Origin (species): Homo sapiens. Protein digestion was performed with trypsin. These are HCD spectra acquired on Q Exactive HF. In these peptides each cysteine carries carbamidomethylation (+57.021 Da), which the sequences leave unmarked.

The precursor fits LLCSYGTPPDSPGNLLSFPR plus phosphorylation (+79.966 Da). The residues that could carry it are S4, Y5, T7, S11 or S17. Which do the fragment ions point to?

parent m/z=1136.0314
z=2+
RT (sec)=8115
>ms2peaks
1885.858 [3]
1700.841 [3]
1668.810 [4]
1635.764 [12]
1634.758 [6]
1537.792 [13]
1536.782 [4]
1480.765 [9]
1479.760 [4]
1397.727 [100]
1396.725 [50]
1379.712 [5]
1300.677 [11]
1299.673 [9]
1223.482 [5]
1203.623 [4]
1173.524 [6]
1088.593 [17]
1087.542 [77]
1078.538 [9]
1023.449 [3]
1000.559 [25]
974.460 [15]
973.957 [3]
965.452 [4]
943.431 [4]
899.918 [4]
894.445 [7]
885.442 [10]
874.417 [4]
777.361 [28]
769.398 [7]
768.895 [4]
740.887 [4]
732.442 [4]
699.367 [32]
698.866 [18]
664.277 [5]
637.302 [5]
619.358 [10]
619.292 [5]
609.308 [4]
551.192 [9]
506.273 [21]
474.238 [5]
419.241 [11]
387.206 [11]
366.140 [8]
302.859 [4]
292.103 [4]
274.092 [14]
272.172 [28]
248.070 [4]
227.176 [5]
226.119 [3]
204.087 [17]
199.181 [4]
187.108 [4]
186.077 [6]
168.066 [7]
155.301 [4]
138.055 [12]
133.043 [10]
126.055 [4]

Result: site T7, LLCSYGT[Phospho]PPDSPGNLLSFPR. The modification must be on T7, not on Y5, to fit b(5) at 637.302 and y(15) at 1634.758. Agreement with b(4) at 474.238, b(5) at 637.302 and y(15) at 1634.758 is found for T7 but not for S4. Agreement with y(13)++ at 698.866, y(12) at 1299.673 and y(13) at 1396.725 is found for T7 but not for S11.

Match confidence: 0.99
Explained peaks:
272.172	y(2)
419.241	y(3)
506.273	y(4)
619.358	y(5)
732.442	y(6)
1000.559	y(9)
1299.673	y(12)
1396.725	y(13)
698.866	y(13)++
1634.758	y(15)
227.176	b(2)
387.206	b(3)
474.238	b(4)
637.302	b(5)
1479.760	y(14)-H3PO4
1536.782	y(15)-H3PO4
768.895	y(15)-H3PO4++
973.957	y(18)-H3PO4++
619.292	b(5)-H2O
777.361	b(7)-H3PO4
874.417	b(8)-H3PO4
1173.524	b(11)-H3PO4
199.181	a(2)
609.308	a(5)
133.043	imm(C(cam))
769.398	y(15)-H3PO4++ M+1
1300.677	y(12) M+1